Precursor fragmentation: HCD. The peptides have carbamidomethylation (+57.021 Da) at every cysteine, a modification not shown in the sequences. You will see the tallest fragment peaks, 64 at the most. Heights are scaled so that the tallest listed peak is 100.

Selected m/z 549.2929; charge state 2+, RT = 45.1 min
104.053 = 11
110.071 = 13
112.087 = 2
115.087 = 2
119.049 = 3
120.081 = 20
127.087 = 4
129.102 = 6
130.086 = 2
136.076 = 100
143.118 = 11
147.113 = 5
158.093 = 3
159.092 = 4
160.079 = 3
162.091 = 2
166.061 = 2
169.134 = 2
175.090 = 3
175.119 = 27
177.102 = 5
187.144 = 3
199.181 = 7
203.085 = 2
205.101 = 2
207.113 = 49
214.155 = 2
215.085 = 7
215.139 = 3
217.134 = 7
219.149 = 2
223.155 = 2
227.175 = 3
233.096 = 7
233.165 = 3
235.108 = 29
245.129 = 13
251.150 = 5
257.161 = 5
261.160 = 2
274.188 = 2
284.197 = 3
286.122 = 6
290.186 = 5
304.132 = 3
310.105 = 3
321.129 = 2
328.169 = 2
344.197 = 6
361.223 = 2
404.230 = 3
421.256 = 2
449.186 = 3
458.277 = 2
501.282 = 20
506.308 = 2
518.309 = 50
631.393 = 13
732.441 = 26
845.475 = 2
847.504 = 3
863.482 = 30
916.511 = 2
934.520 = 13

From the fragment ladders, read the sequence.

A neutral mass of 1096.571 Da follows from the precursor at m/z 549.2929 with charge 2+.

The y series goes from the C-terminus, and its starting value is water plus a proton (19.018):
y1 175.119: +156.101 = R
y2 274.188: +99.069 = V
y3 421.256: +147.068 = F
y4 518.309: +97.053 = P
y5 631.393: +113.084 = L/I
y6 732.441: +101.048 = T
y7 863.482: +131.041 = M
y8 934.520: +71.038 = A
End of the y ladder to MH+: 163.06 = Y

The peptide YAMTIPFVR is the match, with a theoretical mass of 1096.574 Da. Caveat: nothing in these steps tells L from I.

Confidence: 0.99
What each peak is:
immonium M	104.053
immonium R-NH3	112.087
immonium F	120.081
immonium Y	136.076
y1-NH3	158.093
internal AM-CO	175.090
y1	175.119
internal TI-CO	187.144
internal AM	203.085
internal MT-CO	205.101
a2	207.113
internal MT-H2O	215.085
internal TI	215.139
internal PF-CO	217.134
internal MT	233.096
b2	235.108
internal PF	245.129
y2-NH3	257.161
y2	274.188
internal AMT-H2O	286.122
internal AMT	304.132
internal PFV	344.197
y3-NH3	404.230
y3	421.256
b4-H2O	449.186
y4-NH3	501.282
y4	518.309
y5	631.393
y6	732.441
y7-H2O	845.475
y7	863.482
y8-H2O	916.511
y8	934.520